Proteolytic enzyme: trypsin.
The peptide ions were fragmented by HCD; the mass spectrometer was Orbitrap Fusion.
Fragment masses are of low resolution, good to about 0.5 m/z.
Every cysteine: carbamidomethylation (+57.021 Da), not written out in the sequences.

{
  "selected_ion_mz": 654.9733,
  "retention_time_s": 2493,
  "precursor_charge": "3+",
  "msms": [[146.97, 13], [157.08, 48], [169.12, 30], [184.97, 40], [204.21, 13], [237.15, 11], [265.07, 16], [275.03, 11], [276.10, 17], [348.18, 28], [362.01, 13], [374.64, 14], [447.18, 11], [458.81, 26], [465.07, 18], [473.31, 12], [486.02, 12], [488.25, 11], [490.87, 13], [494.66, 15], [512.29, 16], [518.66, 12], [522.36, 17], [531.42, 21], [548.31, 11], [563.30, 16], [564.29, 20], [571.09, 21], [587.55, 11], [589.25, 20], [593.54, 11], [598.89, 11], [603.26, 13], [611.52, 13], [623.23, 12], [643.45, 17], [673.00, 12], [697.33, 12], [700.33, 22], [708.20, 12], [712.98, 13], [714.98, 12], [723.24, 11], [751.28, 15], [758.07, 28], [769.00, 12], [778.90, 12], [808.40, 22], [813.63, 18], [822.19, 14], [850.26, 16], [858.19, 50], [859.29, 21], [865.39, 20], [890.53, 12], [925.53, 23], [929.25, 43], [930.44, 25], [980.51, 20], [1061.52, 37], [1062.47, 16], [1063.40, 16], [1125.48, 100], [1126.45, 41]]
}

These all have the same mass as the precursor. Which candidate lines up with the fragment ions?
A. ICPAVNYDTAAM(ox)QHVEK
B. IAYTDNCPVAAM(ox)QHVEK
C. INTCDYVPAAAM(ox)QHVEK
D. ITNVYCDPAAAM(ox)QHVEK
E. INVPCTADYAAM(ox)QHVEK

IAYTDNCPVAAM(ox)QHVEK, listed as B. Matched b and y fragment ions: 7 for A, 16 for B, 8 for C, 8 for D and 7 for E.

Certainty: 99%
Marked peaks: y10 = 1125.48 | y7 = 858.19 | a2 = 157.08 | y8 = 929.25 | y10 13C = 1126.45 | b2 = 184.97 | b3 = 348.18 | y13^2 = 758.07 | y8 13C = 930.44 | y16^2 = 925.53 | y12^2 = 700.33 | y14^2 = 808.40 | y7 13C = 859.29 | b5 = 564.29 | y8^2 = 465.07 | y2 = 276.10 | y11^2 = 643.45 | y4 = 512.29 | y10^2 = 563.30 | y1 = 146.97 | y5-NH3 = 623.23